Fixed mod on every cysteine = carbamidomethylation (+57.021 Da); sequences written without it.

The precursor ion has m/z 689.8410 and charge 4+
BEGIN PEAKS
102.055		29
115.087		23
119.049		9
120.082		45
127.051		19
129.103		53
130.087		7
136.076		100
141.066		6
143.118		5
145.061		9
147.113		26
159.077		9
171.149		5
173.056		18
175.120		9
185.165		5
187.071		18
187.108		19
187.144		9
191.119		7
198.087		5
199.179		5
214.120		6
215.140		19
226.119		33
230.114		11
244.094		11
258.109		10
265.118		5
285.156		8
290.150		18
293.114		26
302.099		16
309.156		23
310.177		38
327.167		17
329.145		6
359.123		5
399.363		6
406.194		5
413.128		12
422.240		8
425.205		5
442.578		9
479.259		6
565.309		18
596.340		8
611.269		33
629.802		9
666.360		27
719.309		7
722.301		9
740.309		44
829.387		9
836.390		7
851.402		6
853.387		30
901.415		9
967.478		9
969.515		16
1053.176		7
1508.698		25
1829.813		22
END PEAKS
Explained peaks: 147.11 = y1 +K, 310.18 = y2 +Y, 425.21 = y3 +D, 611.27 = y5 +GE, 740.31 = y6 +E, 853.39 = y7 +L, 629.80 = y10^2 +YEL, 173.06 = b2 +GD, 244.09 = b3 +A, 359.12 = b4 +D, 719.31 = b8, 129.10 = y1-18, 130.09 = y1-17, 722.30 = y6-18, 145.06 = a2, 214.12 = AAA internal, 258.11 = ADA internal, 290.15 = AAF internal, 302.10 = DAD internal, 309.16 = PQT-18 internal, 327.17 = PQT internal, 329.15 = ADAA internal, 596.34 = PQTIGV internal, 102.06 = imm(E), 120.08 = imm(F), 136.08 = imm(Y)
Proposed sequence: GDADAAAFAIPQTIGVYELLEGEDYK, probable, 90%
PTMs: none; Error: +4.4 ppm; Backbone bonds with an ion: 11 of 25; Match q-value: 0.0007; Source protein: Phosphate/phosphite/phosphonate ABC transporter, periplasmic binding protein (HMPREF9195_00024, A0AA87TFY4); Position in protein: 223-248; Observed mass: 2755.335 Da; Residues whose order the peaks leave open: G1-D2, A5-F8, A9-V16, Y17-L19, G22-E23

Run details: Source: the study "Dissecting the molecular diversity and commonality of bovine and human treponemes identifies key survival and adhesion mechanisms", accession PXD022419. Conditions of this sample: organism: Treponema sp. T19; material: cell pellet. Protein digestion was performed with trypsin. The mass spectrometer used for acquisition was Q Exactive.